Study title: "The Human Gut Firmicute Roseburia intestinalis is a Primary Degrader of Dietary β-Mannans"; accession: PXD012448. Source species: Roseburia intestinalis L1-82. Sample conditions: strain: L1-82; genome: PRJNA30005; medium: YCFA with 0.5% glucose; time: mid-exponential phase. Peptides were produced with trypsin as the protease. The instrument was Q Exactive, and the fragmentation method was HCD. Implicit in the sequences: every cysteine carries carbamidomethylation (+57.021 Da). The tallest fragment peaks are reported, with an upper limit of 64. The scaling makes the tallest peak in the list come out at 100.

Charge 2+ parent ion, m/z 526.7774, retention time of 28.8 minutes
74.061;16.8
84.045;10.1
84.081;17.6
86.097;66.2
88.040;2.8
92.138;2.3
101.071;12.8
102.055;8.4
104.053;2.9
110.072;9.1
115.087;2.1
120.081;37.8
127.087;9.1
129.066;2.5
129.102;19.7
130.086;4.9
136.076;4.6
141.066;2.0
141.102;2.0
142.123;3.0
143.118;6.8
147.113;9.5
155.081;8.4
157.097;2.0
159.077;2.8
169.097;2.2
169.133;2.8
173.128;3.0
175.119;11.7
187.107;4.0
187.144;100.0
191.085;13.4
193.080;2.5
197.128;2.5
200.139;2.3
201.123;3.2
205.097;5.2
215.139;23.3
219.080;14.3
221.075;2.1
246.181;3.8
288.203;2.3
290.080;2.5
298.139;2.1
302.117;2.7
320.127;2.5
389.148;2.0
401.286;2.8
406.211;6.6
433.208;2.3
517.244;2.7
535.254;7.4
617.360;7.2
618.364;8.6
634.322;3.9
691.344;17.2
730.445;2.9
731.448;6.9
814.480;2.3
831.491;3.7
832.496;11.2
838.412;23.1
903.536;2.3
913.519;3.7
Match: TLFGVECVK
Confidence: 0.99
Calculated monoisotopic mass: 1051.5372 Da; Mass error: +2.9 ppm; Matched intensity: 66%; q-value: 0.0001; Protein match: HPr kinase/phosphorylase (hprK, C7G5E5); Taxon: Roseburia intestinalis
Assigned peaks: 187.144: a2, 86.097: immonium L/I, 120.081: immonium F, 215.139: b2, 838.412: y7, 129.102: y1-H2O, 84.081: immonium K-NH3, 691.344: y6, 74.061: a1, 84.045: immonium E-H2O, 147.113: y1, 102.055: immonium E, 535.254: y4, 406.211: y3, 205.097: int. FG, 130.086: y1-NH3, 634.322: y5, 246.181: y2, 517.244: y4-H2O, 290.080: int. EC, 197.128: b2-H2O, 389.148: int. VEC, 157.097: int. GV
Probably mixed in: M[+15.9949]ATISELIR, 2+, precursor 525.29. Ions: 175.119: y1, 219.080: b2, 288.203: y2, 320.127: b3, 401.286: y3, 433.208: b4, 617.360: y5, 730.445: y6, 831.491: y7